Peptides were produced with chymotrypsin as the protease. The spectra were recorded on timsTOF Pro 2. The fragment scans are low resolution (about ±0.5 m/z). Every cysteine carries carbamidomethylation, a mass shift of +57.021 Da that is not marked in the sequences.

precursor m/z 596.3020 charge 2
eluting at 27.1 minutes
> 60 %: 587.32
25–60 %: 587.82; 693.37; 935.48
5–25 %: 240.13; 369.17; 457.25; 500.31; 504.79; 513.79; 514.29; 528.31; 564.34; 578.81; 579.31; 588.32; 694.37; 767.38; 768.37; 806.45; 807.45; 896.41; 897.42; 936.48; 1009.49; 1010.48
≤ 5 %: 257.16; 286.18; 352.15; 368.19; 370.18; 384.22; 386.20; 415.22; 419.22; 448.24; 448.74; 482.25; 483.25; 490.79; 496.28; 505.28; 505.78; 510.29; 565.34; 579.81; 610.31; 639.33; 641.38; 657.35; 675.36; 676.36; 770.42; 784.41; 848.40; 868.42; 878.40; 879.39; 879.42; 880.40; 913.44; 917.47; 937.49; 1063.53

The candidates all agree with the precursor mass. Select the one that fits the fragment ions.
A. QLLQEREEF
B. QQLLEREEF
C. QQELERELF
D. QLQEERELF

QQELERELF, listed as C. Counting the matched b and y ions gives 7 for A, 9 for B, 11 for C and 8 for D.

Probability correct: 0.99
Fragment assignments:
  240.13 b2-NH3
  257.16 b2
  368.19 b3-H2O
  369.17 b3-NH3
  370.18 b3-NH3 13C
  386.20 b3
  482.25 b4-NH3
  564.34 y4
  565.34 y4 13C
  587.32 precursor-H2O^2
  610.31 b5-H2O
  675.36 y5-H2O
  693.37 y5
  694.37 y5 13C
  767.38 b6-NH3
  784.41 b6
  806.45 y6
  807.45 y6 13C
  896.41 b7-NH3
  897.42 b7-NH3 13C
  913.44 b7
  917.47 y7-H2O
  935.48 y7
  936.48 y7 13C
  1009.49 b8-NH3
  1010.48 b8-NH3 13C
  1063.53 y8